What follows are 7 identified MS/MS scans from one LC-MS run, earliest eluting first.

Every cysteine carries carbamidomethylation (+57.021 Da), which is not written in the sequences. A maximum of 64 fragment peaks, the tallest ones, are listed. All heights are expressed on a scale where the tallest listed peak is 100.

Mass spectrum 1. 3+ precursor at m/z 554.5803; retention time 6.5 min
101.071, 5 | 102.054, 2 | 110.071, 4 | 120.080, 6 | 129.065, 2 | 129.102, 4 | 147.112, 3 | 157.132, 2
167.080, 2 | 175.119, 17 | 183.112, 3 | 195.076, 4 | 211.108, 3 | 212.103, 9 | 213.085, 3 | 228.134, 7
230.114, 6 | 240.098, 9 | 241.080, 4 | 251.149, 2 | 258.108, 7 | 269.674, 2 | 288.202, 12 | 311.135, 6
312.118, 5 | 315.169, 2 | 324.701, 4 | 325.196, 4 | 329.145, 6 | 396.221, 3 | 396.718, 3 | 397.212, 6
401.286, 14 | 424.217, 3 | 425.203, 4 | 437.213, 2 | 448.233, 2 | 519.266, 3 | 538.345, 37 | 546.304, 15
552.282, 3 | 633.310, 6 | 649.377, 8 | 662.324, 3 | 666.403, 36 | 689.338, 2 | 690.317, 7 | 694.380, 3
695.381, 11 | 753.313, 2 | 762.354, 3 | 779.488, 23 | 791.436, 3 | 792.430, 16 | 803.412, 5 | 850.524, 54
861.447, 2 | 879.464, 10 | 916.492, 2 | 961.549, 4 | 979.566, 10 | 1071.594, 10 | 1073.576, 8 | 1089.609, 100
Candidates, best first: {"CLHNNNFENALCR": "90%"}
Elemental formula: C67H104N24O22S2
Precursor error: -0.5 ppm
Bonds covered: 6 of 12
Observed mass: 1660.719 Da
Fragment assignments: y1 = 175.119; y5 = 633.310; b5-H2O++ = 311.135; immonium F = 120.080; immonium H = 110.071; y4 = 519.266; y6 = 762.354; b6 = 753.313; immonium E = 102.054; y3 = 448.233

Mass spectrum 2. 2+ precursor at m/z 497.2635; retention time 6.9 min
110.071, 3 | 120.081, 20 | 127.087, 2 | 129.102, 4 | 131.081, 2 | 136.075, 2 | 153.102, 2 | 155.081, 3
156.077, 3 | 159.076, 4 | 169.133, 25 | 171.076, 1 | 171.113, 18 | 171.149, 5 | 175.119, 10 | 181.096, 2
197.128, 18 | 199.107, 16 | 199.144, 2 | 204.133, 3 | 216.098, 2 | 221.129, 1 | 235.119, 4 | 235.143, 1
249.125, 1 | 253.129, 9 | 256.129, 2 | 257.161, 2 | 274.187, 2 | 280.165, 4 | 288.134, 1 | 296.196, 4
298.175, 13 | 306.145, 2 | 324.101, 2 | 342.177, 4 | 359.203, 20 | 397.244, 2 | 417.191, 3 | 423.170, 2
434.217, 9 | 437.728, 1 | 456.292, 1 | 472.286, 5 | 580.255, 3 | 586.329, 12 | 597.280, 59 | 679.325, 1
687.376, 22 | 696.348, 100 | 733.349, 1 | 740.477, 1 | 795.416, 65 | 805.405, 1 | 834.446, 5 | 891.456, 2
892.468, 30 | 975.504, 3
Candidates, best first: {"TPVVYCVR": "99%"}
Elemental formula: C44H72N12O12S
Precursor error: +1.1 ppm
Bonds covered: 7 of 7
Observed mass: 992.512 Da
Fragment assignments: y5 = 696.348; y6 = 795.416; y4 = 597.280; y7 = 892.468; int PV-CO = 169.133; a2 = 171.113; int PV = 197.128; b2 = 199.107; b3 = 298.175; y1 = 175.119; y3 = 434.217; int VV-CO = 171.149; b3-H2O = 280.165; int PVV = 296.196; y4-NH3 = 580.255; y3-NH3 = 417.191; int VYC = 423.170; b2-H2O = 181.096; b4 = 397.244; y2 = 274.187; immonium Y = 136.075; int VV = 199.144; int YC = 324.101; y2-NH3 = 257.161; y5-NH3 = 679.325

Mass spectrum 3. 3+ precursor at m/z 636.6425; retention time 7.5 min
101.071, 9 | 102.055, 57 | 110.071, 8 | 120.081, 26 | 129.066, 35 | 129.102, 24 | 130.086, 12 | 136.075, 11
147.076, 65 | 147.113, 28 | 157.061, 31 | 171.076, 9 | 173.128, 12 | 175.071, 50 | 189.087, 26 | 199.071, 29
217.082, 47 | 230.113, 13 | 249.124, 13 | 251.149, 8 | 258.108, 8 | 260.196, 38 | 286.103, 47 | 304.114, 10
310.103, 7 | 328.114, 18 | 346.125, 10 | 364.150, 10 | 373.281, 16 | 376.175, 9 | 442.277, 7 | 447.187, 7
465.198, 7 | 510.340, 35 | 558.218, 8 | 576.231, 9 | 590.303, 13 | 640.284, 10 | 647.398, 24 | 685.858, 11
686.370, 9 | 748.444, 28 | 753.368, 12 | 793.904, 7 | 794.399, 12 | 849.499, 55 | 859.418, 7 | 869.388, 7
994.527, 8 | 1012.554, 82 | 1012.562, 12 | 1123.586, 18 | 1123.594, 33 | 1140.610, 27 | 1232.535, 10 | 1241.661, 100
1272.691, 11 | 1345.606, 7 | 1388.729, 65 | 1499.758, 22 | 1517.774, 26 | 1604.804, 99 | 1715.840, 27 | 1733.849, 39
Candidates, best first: {"SSESEFTQYTTHHILK": "99%"}
Elemental formula: C84H126N22O29
Precursor error: -0.2 ppm
Bonds covered: 14 of 15
Observed mass: 1906.906 Da
Fragment assignments: y10 = 1241.661; y13 = 1604.804; y8 = 1012.554; a2 = 147.076; y11 = 1388.729; immonium E = 102.055; y7 = 849.499; b2 = 175.071; int SE = 217.082; b3-H2O = 286.103; y14 = 1733.849; y2 = 260.196; y4 = 510.340; b2-H2O = 157.061; int SE-H2O = 199.071; y6 = 748.444; y1 = 147.113; y9 = 1140.610; y14-H2O = 1715.840; immonium F = 120.081; y12 = 1517.774; int SE-CO = 189.087; y5 = 647.398; y1-H2O = 129.102; y12-H2O = 1499.758; y9-NH3 = 1123.586; int ESE-H2O = 328.114; y3 = 373.281; int FT = 249.124; int TQ = 230.113; y13-NH3++ = 794.399; y1-NH3 = 130.086; y11-H2O++ = 685.858; immonium Y = 136.075; int SEF = 364.150; int ESE = 346.125; b3 = 304.114; immonium Q = 101.071; immonium H = 110.071; int HI = 251.149; y13-H2O++ = 793.904; int SEFT = 465.198

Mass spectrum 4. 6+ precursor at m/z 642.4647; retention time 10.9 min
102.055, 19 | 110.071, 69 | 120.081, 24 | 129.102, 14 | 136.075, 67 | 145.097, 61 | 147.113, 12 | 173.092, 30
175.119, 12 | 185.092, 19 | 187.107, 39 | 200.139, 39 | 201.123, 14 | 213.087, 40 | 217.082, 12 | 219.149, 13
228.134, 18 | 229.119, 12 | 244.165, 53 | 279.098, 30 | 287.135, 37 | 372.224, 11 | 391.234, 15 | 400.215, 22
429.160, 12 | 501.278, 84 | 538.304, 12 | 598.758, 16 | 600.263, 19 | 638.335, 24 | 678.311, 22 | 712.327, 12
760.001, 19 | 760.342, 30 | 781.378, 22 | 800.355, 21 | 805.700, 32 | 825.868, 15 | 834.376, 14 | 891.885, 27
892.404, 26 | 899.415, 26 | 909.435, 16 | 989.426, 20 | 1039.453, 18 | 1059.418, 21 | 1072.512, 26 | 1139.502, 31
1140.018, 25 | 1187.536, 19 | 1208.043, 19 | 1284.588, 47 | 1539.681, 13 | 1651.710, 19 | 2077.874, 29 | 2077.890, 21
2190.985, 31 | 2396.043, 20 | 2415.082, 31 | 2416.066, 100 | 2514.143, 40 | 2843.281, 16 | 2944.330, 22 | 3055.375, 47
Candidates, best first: {"TANLYDVETSELVHSLTGHDQELTHCCTHPTQR": "99%"}
Elemental formula: C160H249N49O58S2
Precursor error: -1.0 ppm
Bonds covered: 19 of 32
Observed mass: 3848.745 Da
Fragment assignments: y4 = 501.278; immonium H = 110.071; immonium Y = 136.075; a2 = 145.097; y26-H2O = 3055.375; y21 = 2514.143; int NL-CO = 200.139; b3 = 287.135; y20+++ = 805.700; y20 = 2415.082; y19++ = 1139.502; y18 = 2190.985; b2 = 173.092; int YD = 279.098; b7-NH3 = 760.342; y14++ = 891.885; y7 = 899.415; y5 = 638.335; y25 = 2944.330; b6 = 678.311; b4 = 400.215; y17 = 2077.890; y20++ = 1208.043; y19+++ = 760.001; immonium E = 102.055; int NL = 228.134; y17++ = 1039.453; y9++ = 598.758; y24 = 2843.281; y13-NH3++ = 825.868; int SL = 201.123; y13++ = 834.376; y12 = 1539.681; int SE = 217.082; int VE = 229.119; y1 = 175.119; a4 = 372.224

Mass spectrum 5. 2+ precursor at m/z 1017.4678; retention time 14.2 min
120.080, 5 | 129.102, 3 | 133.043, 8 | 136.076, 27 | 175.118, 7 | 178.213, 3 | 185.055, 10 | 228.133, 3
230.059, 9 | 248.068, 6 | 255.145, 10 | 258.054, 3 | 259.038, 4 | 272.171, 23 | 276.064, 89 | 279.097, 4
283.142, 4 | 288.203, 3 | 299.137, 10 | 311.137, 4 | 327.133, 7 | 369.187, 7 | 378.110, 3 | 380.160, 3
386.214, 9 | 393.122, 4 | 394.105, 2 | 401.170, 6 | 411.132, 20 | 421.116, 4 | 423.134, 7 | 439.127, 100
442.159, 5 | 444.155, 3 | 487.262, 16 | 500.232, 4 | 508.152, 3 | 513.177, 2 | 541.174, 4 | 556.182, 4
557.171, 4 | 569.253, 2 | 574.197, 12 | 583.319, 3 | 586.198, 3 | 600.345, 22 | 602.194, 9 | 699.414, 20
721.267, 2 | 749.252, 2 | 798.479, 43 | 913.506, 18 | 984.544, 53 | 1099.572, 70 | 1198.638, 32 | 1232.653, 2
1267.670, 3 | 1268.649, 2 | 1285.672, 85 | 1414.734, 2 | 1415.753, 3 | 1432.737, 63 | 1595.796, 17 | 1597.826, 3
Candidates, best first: {"CDYYFSVDADVVLTNPR": "99%"}
Elemental formula: C90H132N22O30S
Precursor error: +0.5 ppm
Bonds covered: 15 of 16
Observed mass: 2032.921 Da
Fragment assignments: b3 = 439.127; b2 = 276.064; y12 = 1285.672; y10 = 1099.572; y13 = 1432.737; y9 = 984.544; y7 = 798.479; y11 = 1198.638; immonium Y = 136.076; y2 = 272.171; y5 = 600.345; a3 = 411.132; y6 = 699.414; y8 = 913.506; y14 = 1595.796; y4 = 487.262; a4 = 574.197; y2-NH3 = 255.145; int YY-CO = 299.137; y3 = 386.214; b4 = 602.194; a1 = 133.043; y3-NH3 = 369.187; int YY = 327.133; y1 = 175.118; a2 = 248.068; int DYY = 442.159; immonium F = 120.080; int YF-CO = 283.142; b3-H2O = 421.116; int DY = 279.097; int YF = 311.137; y5-NH3 = 583.319; b2-H2O = 258.054; y12-H2O = 1267.670; y13-H2O = 1414.734; b5 = 749.252; a5 = 721.267; y12-NH3 = 1268.649

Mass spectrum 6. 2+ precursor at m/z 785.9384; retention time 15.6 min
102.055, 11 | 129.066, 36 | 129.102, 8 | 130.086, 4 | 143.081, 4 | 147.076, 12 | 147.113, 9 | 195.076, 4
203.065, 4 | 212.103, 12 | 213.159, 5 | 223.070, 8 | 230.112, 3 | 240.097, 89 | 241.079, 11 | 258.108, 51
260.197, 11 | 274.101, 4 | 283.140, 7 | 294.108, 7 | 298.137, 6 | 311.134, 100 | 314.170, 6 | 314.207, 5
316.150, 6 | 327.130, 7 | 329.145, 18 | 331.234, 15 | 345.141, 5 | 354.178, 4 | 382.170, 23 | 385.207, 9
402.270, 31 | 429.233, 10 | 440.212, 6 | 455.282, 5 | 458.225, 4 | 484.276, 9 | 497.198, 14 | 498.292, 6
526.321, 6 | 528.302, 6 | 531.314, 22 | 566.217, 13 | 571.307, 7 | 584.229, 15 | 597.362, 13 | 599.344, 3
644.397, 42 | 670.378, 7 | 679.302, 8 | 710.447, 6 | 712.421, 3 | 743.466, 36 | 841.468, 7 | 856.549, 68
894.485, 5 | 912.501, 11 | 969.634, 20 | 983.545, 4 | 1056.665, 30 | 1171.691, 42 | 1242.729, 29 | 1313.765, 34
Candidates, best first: {"EQAADSILVLEAALK": "99%"}
Elemental formula: C69H119N17O24
Precursor error: +0.5 ppm
Bonds covered: 13 of 14
Observed mass: 1569.862 Da
Fragment assignments: b3-H2O = 311.134; b2-H2O = 240.097; y8 = 856.549; b2 = 258.108; y6 = 644.397; y11 = 1171.691; y7 = 743.466; y13 = 1313.765; y4 = 402.270; y10 = 1056.665; y12 = 1242.729; b4-H2O = 382.170; y5 = 531.314; y9 = 969.634; b3 = 329.145; y3 = 331.234; b6-H2O = 584.229; b5-H2O = 497.198; a1 = 102.055; b2-NH3 = 241.079; y2 = 260.197; int DSIL = 429.233; y1 = 147.113; int LEAA = 385.207; y1-H2O = 129.102; int DSI-H2O = 298.137; int LEA = 314.170; int DSI = 316.150; int AADS = 345.141; int LVLE = 455.282; y3-NH3 = 314.207; int LV = 213.159; int ADS = 274.101; int AA = 143.081; y1-NH3 = 130.086; int DS = 203.065; a2 = 230.112

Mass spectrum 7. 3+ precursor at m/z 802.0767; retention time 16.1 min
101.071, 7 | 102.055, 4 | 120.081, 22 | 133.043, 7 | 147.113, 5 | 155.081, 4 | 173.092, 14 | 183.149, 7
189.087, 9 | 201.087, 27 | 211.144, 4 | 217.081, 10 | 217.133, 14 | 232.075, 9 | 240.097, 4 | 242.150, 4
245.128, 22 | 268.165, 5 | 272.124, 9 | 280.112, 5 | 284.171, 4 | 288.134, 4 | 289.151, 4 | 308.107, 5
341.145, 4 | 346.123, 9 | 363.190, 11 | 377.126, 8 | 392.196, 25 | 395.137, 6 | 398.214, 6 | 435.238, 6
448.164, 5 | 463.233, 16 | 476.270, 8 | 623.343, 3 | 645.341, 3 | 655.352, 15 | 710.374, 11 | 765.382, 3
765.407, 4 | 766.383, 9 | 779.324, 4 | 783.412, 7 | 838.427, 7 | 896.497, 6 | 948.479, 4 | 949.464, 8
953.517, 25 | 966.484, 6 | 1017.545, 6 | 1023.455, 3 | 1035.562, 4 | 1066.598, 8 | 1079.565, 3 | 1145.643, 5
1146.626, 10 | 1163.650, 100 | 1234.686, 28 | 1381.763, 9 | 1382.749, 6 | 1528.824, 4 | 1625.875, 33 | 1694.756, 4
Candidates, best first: {"AEACFSLPFFAPLGLQGSINHK": "99%"}
Elemental formula: C111H166N28O30S
Precursor error: +1.6 ppm
Bonds covered: 15 of 21
Observed mass: 2403.208 Da
Fragment assignments: y11 = 1163.650; y15 = 1625.875; y12 = 1234.686; b2 = 201.087; int PFF = 392.196; y9 = 953.517; int PF = 245.128; immonium F = 120.081; int PFFA = 463.233; y6 = 655.352; int PF-CO = 217.133; a2 = 173.092; y11-NH3 = 1146.626; y7-NH3 = 766.383; b3 = 272.124; int AC = 232.075; y13 = 1381.763; int CFS-H2O = 377.126; y10 = 1066.598; immonium Q = 101.071; y7 = 783.412; int LP-CO = 183.149; immonium C(cam) = 133.043; int CFS = 395.137; y8 = 896.497; y3 = 398.214; int CF-CO = 280.112; y1 = 147.113; int CF = 308.107; int PLG = 268.165; y11-H2O = 1145.643; y2 = 284.171; int LP = 211.144; immonium E = 102.055; y14 = 1528.824; int LQ = 242.150; b9 = 1023.455

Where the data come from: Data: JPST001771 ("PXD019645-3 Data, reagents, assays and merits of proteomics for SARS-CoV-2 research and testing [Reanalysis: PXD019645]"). Cell lysates digested, peptides fractionated into many fractions (possibly stable isotope labelled), analysed by LC-MS/MS on an Orbitrap Fusion Lumos; reanalysed with MaxQuant. Experimental condition: material: cells. For digestion, trypsin was used. Measured on Orbitrap Fusion Lumos.